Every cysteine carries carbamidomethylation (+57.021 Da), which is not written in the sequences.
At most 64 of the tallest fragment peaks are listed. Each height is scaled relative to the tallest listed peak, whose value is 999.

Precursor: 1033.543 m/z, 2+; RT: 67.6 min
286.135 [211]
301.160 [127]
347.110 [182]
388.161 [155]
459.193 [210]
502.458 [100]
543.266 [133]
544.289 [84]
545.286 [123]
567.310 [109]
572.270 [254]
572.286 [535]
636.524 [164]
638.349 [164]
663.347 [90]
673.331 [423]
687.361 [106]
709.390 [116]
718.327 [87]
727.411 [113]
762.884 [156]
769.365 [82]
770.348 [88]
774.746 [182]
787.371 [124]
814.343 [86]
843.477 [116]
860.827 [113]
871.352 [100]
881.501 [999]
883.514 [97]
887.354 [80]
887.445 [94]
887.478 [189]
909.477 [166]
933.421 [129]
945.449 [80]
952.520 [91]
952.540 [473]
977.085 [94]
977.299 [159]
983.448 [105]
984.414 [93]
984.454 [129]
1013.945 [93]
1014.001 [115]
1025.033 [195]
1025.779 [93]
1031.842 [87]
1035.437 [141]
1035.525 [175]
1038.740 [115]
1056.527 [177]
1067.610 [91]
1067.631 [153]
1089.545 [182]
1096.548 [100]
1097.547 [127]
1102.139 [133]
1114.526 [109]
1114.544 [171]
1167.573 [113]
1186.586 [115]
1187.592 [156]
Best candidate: ANCIITNDVLAPAVDAIAPK
How sure: 0.90
Formula: C90H152N24O29S | Calculated monoisotopic mass: 2065.0878 Da | Intensity explained: 42% | Observed mass: 2065.071 Da | Residues the ladder does not order: A1-I4, D8-L10, P12-K20
Explained peaks: [(881.501, "y9"), (952.540, "y10"), (459.193, "b4"), (572.286, "b5"), (673.331, "b6"), (787.371, "b7"), (1114.544, "b10"), (769.365, "b7-H2O"), (770.348, "b7-NH3"), (983.448, "b9-H2O"), (984.454, "b9-NH3"), (1096.548, "b10-H2O"), (1167.573, "b11-H2O"), (544.289, "a5"), (1025.033, "p-NH3^2+"), (388.161, "int NCI"), (567.310, "int PAVDAI"), (1097.547, "b10-H2O 13C")]

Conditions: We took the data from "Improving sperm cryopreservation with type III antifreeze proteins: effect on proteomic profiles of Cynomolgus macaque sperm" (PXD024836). The sample: organism: Macaca fascicularis; material: sperm. Digestion: trypsin. Mass spectrometer: timsTOF Pro.